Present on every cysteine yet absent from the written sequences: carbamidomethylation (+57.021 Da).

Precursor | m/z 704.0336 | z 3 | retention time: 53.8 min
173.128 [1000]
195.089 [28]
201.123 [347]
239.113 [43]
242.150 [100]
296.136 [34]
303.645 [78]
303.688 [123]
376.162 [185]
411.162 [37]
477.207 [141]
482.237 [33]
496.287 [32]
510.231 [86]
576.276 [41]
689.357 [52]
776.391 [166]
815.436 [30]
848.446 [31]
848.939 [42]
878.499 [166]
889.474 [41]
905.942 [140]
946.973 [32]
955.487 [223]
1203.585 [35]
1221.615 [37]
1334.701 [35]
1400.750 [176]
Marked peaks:
376.162  y3
477.207  y4
576.276  y5
689.357  y6
776.391  y7
889.474  y8
1400.750  y13
848.446  y16^2
905.942  y17^2
955.487  y18^2
201.123  b2
1221.615  b12
1334.701  b13
1203.585  b12-H2O
173.128  a2
195.089  int(HG)
239.113  int(TH)
296.136  int(GTH)
411.162  int(DGTH)
Best match: SIVDGTHPDLSVLSLVTHGY, 99%
Modifications: none
Formula: C94H148N24O31
Theoretical neutral mass: 2109.0742 Da
Mass error: +2.2 ppm
Explained intensity: 79%
Bonds covered: 10 of 19
Measured neutral mass: 2109.079 Da
Residues the ladder does not order: S1-I2, G5-H7, P8-V12, H18-Y20

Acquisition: Source species: Burkholderia sp. H5.7(2011). Sample details: strain: SRS-46; genome: SAMN08567954; material: cells; treatment: untreated (no uranium); dose: 0 µM uranium; time: 1 day; medium: 4 M medium with 0.04% yeast extract. Protease for the digest: trypsin. Mass spectrometer used: Q Exactive.